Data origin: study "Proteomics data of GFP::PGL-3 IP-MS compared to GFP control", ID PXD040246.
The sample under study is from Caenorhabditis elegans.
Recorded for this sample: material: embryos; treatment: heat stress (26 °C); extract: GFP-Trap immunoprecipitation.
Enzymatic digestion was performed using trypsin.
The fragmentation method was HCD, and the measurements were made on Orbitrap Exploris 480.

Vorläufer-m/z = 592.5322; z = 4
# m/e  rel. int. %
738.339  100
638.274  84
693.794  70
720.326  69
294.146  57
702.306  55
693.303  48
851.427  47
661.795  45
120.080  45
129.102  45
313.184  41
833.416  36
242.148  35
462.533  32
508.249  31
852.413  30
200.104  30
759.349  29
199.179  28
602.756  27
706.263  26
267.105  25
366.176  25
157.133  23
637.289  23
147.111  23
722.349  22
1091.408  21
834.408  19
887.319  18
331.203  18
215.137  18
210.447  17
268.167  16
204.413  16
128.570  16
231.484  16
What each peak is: y1 +K = 147.111, y2 +M[+15.9949] = 294.146, y5 +HC[+57.0215]D = 706.263, y8 +QQE = 1091.408, y9^2 +I = 602.756, y10^2 +A = 638.274, y11^2 +Q = 702.306, b2 +EH = 267.105, b3 +V = 366.176, b5 +AA = 508.249, b6 +E = 637.289, b7 +T = 738.339, b8 +L = 851.427, y1-18 = 129.102, y11-18^2 = 693.303, y11-17^2 = 693.794, b7-18 = 720.326, b8-18 = 833.416, internal QA = 200.104, internal TL = 215.137, internal IQ = 242.148, internal IQA = 313.184
Top hit: EHVAAETLIQAIQQEHC[+57.0215]DM[+15.9949]K 0.99
Molecular formula: C98H159N29O35S2
Intensity explained: 70%
Cleavages seen: 13 of 19
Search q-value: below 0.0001
Protein: Domain of unknown function DB domain-containing protein (CELE_Y65B4BM.3, H1ZUX7)
Order taken from the database: E1-H2, Q13-E15, H16-D18